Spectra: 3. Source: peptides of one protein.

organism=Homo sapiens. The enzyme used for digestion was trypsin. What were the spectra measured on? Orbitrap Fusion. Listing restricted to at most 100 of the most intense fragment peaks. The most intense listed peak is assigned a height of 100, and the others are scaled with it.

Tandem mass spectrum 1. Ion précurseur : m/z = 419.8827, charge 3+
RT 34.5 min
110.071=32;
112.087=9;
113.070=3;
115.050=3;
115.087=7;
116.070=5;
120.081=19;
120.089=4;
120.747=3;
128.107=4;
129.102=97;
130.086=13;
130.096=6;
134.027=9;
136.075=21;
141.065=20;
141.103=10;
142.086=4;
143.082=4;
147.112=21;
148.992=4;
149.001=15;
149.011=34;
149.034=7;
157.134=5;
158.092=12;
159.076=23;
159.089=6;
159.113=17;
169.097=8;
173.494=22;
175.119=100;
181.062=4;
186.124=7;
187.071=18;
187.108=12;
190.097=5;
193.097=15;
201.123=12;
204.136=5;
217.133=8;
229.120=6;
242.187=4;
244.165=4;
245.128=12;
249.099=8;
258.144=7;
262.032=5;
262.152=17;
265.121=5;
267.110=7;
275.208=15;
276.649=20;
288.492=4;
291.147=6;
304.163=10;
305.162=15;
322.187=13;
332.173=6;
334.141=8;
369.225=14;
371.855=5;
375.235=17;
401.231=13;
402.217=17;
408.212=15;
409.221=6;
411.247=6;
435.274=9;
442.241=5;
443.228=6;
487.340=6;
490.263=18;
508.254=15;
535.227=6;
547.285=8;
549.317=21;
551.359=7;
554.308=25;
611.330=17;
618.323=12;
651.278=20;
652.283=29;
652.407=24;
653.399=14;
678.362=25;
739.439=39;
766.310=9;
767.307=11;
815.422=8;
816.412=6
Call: GGKAEHENLFR [0.99]
Ions assigned: y1 +R (175.12), y2 +F (322.19), y3 +L (435.27), y4 +N (549.32), y5 +E (678.36), y6 +H (815.42), y6++ (408.21), y8++ +AE (508.25), b2 +GG (115.05), b5 +KAE (443.23), y1-NH3 (158.09), y2-NH3 (305.16), b3-H2O++ (113.07), immonium H (110.07), immonium R-NH3 (112.09), immonium F (120.08)

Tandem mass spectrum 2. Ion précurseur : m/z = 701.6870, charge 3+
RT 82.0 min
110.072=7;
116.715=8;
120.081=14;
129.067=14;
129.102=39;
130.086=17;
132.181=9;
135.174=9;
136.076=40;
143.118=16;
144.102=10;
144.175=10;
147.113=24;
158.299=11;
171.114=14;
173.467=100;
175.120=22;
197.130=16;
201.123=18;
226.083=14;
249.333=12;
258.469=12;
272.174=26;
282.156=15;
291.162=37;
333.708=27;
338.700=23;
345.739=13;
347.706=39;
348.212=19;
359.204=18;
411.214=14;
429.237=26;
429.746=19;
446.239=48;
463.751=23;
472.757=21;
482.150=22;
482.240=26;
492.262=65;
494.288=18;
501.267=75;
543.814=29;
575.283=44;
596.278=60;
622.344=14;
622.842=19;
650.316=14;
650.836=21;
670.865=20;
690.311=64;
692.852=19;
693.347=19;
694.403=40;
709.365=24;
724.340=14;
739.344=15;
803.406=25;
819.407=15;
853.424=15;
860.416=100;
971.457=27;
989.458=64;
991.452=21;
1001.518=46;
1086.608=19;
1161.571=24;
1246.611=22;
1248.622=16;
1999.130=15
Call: RISHSLYSGIEGLDESPSR [0.99]
Ions assigned: y1 +R (175.12), y3 +PS (359.20), y4 +S (446.24), y5 +E (575.28), y6 +D (690.31), y8 +GL (860.42), y9 +E (989.46), y12 +SGI (1246.61), b4 (494.29), b5++ +S (291.16), b6 +L (694.40), b6++ (347.71), b7++ +Y (429.24), b8++ +S (472.76), b9 +G (1001.52), b9++ (501.27), b12++ +IEG (650.84), y9-H2O (971.46), b5-H2O++ (282.16), b6-H2O++ (338.70), b8-H2O++ (463.75), b9-H2O++ (492.26), internal GI-CO (143.12), internal GI (171.11), internal IS (201.12), immonium H (110.07), immonium Y (136.08)

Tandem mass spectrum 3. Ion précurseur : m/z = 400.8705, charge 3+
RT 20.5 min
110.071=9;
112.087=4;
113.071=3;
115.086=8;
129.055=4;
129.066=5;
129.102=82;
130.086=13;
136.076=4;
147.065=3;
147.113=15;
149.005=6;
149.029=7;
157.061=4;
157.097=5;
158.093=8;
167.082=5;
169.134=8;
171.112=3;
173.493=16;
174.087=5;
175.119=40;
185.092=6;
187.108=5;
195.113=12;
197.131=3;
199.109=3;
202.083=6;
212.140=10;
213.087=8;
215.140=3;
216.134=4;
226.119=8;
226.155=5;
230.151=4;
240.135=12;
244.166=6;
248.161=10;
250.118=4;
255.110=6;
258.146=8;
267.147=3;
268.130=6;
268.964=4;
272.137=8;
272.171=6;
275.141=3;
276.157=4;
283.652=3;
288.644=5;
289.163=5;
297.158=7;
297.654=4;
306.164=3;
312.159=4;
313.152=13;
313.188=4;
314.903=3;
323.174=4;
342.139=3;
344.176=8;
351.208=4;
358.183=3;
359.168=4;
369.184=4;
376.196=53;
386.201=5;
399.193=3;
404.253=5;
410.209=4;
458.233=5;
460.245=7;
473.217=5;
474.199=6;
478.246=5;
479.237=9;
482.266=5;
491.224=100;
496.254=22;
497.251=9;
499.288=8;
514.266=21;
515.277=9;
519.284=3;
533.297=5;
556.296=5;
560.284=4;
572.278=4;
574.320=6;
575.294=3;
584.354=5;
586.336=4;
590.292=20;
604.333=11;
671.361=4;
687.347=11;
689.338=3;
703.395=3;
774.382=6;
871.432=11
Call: NSKPSPVDSNR [0.99]
Ions assigned: y1 +R (175.12), y2 +N (289.16), y3 +S (376.20), y4 +D (491.22), y5 +V (590.29), y6 +P (687.35), y6++ (344.18), y7 +S (774.38), y8 +P (871.43), b2 +NS (202.08), b5 +KPS (514.27), b6++ +P (306.16), y1-NH3 (158.09), y2-NH3 (272.14), y3-H2O (358.18), y3-NH3 (359.17), y4-H2O (473.22), y4-NH3 (474.20), y5-H2O (572.28), b3-NH3 (313.15), b4-NH3 (410.21), b5-H2O (496.25), b6-H2O++ (297.16), a2 (174.09), internal PS-CO (157.10), internal PS-H2O (167.08), internal PV-CO (169.13), internal PS (185.09), internal PV (197.13), internal SK (216.13), internal KP (226.16), internal PVD (312.16), internal SKP (313.19), internal SPVD (399.19), immonium R-NH3 (112.09)
Likely interfering peptide: KQEIVAEKEK/3 at m/z 401.23, with y1 (147.11), y2 (276.16), y3 (404.25), b4 (499.29), y4 (533.30), y5 (604.33)

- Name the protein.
  Partitioning defective 3 homolog (PARD3, Q8TEW0).

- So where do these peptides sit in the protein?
  GGKAEHENLFR (309-319), RISHSLYSGIEGLDESPSR (713-731), NSKPSPVDSNR (1135-1145).

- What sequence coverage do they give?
  The covered part amounts to 41 of 1356 residues (3%).